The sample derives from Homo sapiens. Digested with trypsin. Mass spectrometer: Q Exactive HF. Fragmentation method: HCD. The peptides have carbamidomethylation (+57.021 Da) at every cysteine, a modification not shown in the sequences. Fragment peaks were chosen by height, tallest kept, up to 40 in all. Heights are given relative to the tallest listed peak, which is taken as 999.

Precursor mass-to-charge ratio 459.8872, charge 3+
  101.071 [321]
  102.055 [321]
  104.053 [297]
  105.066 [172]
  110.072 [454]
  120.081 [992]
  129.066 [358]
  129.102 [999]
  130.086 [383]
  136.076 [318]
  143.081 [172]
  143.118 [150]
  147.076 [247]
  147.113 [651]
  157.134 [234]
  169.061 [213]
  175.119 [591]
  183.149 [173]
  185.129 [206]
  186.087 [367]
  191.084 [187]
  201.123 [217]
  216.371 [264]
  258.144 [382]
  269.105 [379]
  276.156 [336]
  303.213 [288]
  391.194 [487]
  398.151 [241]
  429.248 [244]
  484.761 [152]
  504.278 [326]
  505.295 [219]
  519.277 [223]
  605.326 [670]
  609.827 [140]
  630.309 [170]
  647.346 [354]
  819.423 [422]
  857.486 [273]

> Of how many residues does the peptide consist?
11 amino acid residues.

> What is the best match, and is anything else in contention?
MHEVSFQDKEK (confident, 99%)

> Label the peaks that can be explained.
147.113 (y1), 276.156 (y2), 519.277 (y4), 647.346 (y5), 269.105 (b2), 398.151 (b3), 129.102 (y1-H2O), 130.086 (y1-NH3), 258.144 (y2-H2O), 630.309 (y5-NH3), 101.071 (immonium Q), 102.055 (immonium E), 104.053 (immonium M), 110.072 (immonium H), 120.081 (immonium F)

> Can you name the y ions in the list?
y1, y2, y4 and y5.

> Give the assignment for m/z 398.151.
The peak at m/z 398.151 is the ion b3, which here means the first 3 residues (MHE), charge 1+.

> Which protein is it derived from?
Kinesin heavy chain isoform 5C (KIF5C, O60282), residues 677 to 687.

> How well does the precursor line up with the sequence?
The mass error is +0.2 ppm, as the calculated m/z is 459.8871.